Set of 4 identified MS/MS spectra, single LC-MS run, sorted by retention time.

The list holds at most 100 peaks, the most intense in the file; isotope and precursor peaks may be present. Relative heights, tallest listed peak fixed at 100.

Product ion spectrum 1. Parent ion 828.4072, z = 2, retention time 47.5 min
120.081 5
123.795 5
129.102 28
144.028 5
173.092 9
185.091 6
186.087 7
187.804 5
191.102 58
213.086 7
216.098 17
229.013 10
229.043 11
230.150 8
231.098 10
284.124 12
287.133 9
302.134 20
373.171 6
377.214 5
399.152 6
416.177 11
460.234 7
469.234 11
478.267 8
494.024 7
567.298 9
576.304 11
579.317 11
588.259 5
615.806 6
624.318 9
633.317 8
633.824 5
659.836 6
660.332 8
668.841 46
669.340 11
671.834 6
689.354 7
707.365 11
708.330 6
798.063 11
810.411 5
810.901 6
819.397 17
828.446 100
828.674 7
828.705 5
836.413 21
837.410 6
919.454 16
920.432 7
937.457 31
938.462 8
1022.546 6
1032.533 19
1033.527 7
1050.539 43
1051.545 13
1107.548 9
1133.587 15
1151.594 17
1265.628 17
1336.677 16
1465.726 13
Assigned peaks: 191.10 -> y2 +TA; 230.15 -> b2 +KT; 377.21 -> b3 +F; 478.27 -> b4 +T; 579.32 -> b5 +T; 707.37 -> b6 +Q; 836.41 -> b7 +E; 937.46 -> b8 +T; 469.23 -> b8++; 1050.54 -> b9 +I; 1151.59 -> b10 +T; 576.30 -> b10++; 1265.63 -> b11 +N; 633.32 -> b11++; 1336.68 -> b12 +A; 668.84 -> b12++; 1465.73 -> b13 +E; 173.09 -> y2-H2O; 302.13 -> y3-H2O; 373.17 -> y4-H2O; 588.26 -> y6-H2O; 689.35 -> b6-H2O; 919.45 -> b8-H2O; 920.43 -> b8-NH3; 460.23 -> b8-H2O++; 1032.53 -> b9-H2O; 1133.59 -> b10-H2O; 567.30 -> b10-H2O++; 624.32 -> b11-H2O++; 659.84 -> b12-H2O++; 660.33 -> b12-NH3++; 1022.55 -> a9; 819.40 -> prec-H2O++; 186.09 -> int(NA); 213.09 -> int(ET-H2O); 216.10 -> int(TN); 231.10 -> int(ET); 287.13 -> int(TNA); 416.18 -> int(TNAE); 120.08 -> immonium F; 633.82 -> b11++ isotope; 669.34 -> b12++ isotope; 837.41 -> b7 isotope; 938.46 -> b8 isotope; 1051.55 -> b9 isotope
Leading candidate: KTFTTQETITNAETA (prob. 0.99)
Chemical formula: C70H114N18O28 | Intensity explained: 70% | From protein: Glucose-6-phosphate isomerase (GPI, P06744) | Protein positions: 211-225 | Species: Homo sapiens | Measured neutral mass: 1654.800 Da

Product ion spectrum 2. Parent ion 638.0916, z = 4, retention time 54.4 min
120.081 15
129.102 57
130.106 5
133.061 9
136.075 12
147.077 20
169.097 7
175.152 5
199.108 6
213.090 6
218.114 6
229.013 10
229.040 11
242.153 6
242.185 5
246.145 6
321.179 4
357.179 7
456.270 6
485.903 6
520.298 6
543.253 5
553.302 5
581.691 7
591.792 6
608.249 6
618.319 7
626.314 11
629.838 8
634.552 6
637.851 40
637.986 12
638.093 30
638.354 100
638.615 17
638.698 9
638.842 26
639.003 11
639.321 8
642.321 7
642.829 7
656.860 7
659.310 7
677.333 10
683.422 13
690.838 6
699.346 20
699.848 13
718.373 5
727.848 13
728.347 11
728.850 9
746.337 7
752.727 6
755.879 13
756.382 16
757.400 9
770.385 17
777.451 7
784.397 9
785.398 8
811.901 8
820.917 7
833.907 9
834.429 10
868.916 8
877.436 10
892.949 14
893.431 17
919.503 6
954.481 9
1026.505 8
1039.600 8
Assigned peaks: 147.08 -> y1 +Q; 218.11 -> y2 +A; 954.48 -> y8; 591.79 -> y10++ +DL; 642.32 -> y11++ +T; 699.35 -> y12++ +N; 755.88 -> y13++ +I; 877.44 -> y15++ +DQ; 129.10 -> b2++ +KK; 683.42 -> b6; 456.27 -> b8++ +ID; 1039.60 -> b9 +Q; 520.30 -> b9++; 213.09 -> y4-NH3++; 690.84 -> y12-NH3++; 868.92 -> y15-NH3++; 638.09 -> prec++++; 357.18 -> int(QID); 699.85 -> y12++ isotope; 756.38 -> y13++ isotope
Leading candidate: KKANLQIDQINTDLNLERSHAQ (prob. 0.99)
Chemical formula: C107H181N35O37 | Intensity explained: 31% | From protein: Myosin-9 (MYH9, P35579) | Protein positions: 1753-1774 | Species: Homo sapiens | Measured neutral mass: 2548.337 Da

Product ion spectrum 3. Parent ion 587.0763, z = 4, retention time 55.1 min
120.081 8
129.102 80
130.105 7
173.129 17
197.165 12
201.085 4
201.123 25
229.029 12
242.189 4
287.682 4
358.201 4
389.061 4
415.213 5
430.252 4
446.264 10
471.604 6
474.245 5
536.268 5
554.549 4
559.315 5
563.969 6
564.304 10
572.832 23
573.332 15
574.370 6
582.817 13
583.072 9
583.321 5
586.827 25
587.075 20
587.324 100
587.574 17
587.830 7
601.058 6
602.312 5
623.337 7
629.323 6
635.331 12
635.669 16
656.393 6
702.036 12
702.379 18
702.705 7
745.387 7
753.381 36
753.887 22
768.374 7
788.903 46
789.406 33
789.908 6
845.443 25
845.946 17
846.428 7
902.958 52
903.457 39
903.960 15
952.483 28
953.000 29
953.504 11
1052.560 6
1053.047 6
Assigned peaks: 446.26 -> y4; 574.37 -> y5 +K; 287.68 -> y5++; 753.38 -> y15++; 788.90 -> y16++ +A; 845.44 -> y17++ +L; 563.97 -> y17+++; 902.96 -> y18++ +D; 602.31 -> y18+++; 952.48 -> y19++ +V; 635.33 -> y19+++; 1052.56 -> y21++ +SL; 702.04 -> y21+++; 242.19 -> b2 +KI; 656.39 -> b6; 582.82 -> prec-NH3++++; 587.08 -> prec++++; 173.13 -> int(IS-CO); 201.12 -> int(IS); 564.30 -> y17+++ isotope; 583.07 -> prec-NH3++++ isotope; 583.32 -> prec-NH3++++ 2nd isotope; 635.67 -> y19+++ isotope; 753.89 -> y15++ isotope; 789.41 -> y16++ isotope; 789.91 -> y16++ 2nd isotope; 845.95 -> y17++ isotope; 903.46 -> y18++ isotope; 903.96 -> y18++ 2nd isotope
Leading candidate: KISLVDLAGSERADSTGAKGTRL (prob. 0.90)
Chemical formula: C98H173N31O35 | Intensity explained: 52% | Measured neutral mass: 2344.276 Da

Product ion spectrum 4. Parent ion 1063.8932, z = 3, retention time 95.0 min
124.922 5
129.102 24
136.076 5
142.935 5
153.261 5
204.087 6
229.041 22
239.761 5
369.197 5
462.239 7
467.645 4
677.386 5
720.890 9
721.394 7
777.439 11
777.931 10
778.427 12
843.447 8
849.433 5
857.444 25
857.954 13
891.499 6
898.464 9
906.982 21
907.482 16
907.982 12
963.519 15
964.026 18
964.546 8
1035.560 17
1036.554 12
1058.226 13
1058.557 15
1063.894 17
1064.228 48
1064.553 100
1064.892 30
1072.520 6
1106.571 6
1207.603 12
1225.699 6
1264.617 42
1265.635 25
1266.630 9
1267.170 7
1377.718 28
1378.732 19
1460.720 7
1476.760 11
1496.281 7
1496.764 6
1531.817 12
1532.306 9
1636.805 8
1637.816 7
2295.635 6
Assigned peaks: 677.39 -> y6; 778.43 -> y7 +T; 891.50 -> y8 +L; 1035.56 -> y10 +GS; 1207.60 -> y12 +GD; 1264.62 -> y13 +G; 1377.72 -> y14 +I; 1476.76 -> y15 +V; 1636.81 -> y16 +C(+57.02); 1225.70 -> b11; 720.89 -> b13++ +TN; 777.44 -> b14++ +L; 857.44 -> b15++ +C(+57.02); 906.98 -> b16++ +V; 963.52 -> b17++ +I; 1106.57 -> b21++; 898.46 -> b16-NH3++; 1058.23 -> prec-NH3+++; 1063.89 -> prec+++; 721.39 -> b13++ isotope; 907.48 -> b16++ isotope; 907.98 -> b16++ 2nd isotope; 964.03 -> b17++ isotope; 1058.56 -> prec-NH3+++ isotope; 1064.23 -> prec+++ isotope; 1378.73 -> y14 isotope; 1637.82 -> y16 isotope
Leading candidate: KAAC(+57.02)NLLQRGITNLC(+57.02)VIGGDGSLTGANLFR (prob. 0.90)
Chemical formula: C135H229N43O42S2 | Intensity explained: 53% | From protein: ATP-dependent 6-phosphofructokinase, platelet type (PFKP, Q01813) | Protein positions: 109-138 | Species: Homo sapiens | Measured neutral mass: 3188.658 Da

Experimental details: In terms of species, the sample is from Homo sapiens. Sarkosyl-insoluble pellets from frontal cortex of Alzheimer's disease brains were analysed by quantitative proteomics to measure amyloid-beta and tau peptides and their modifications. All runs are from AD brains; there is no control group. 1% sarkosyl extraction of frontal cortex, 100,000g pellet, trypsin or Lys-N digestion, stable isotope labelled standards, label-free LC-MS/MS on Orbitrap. Proteolysis was carried out with Lys-N. Data were collected with HCD fragmentation on Orbitrap Eclipse.